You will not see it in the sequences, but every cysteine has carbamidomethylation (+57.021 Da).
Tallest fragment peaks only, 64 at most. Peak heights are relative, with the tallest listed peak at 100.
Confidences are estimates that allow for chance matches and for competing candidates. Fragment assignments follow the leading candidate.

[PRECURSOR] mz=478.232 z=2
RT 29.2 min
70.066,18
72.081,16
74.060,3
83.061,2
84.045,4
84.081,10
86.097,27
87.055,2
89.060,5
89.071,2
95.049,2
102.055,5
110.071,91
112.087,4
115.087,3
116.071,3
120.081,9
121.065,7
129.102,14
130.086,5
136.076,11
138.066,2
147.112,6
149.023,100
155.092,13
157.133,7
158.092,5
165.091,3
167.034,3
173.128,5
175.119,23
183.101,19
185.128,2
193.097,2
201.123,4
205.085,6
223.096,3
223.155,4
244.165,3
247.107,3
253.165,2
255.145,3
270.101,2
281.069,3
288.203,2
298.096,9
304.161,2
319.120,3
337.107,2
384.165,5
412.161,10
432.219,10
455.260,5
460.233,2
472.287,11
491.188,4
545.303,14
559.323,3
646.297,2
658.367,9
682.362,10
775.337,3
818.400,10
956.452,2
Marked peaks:
175.119,y(1) +R
472.287,y(4) +PTV
658.367,y(5) +W
818.400,y(6) +C
298.096,b(2) +HC
158.092,y(1)-NH3
455.260,y(4)-NH3
270.101,a(2)
70.066,imm. P
72.081,imm. V
74.060,imm. T
110.071,imm. H
112.087,imm. R-NH3
Peptide: HCWPTVR
Assignment confidence: 0.99
Modified residues: only the fixed ones
Molecular formula: C42H62N14O10S
Calculated monoisotopic mass: 954.4494 Da
Bond coverage: 4 of 6
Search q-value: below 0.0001
From protein: Large ribosomal subunit protein uL2 (G4LY29)
Location: 194-200
Species: Schistosoma mansoni
Observed mass: 954.449 Da
Order taken from the database: P4-V6

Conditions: The sample originates from Schistosoma mansoni. The sample: material: male head; time: adult, 45 days after mouse infection; sex: male. Proteolysis was carried out with trypsin.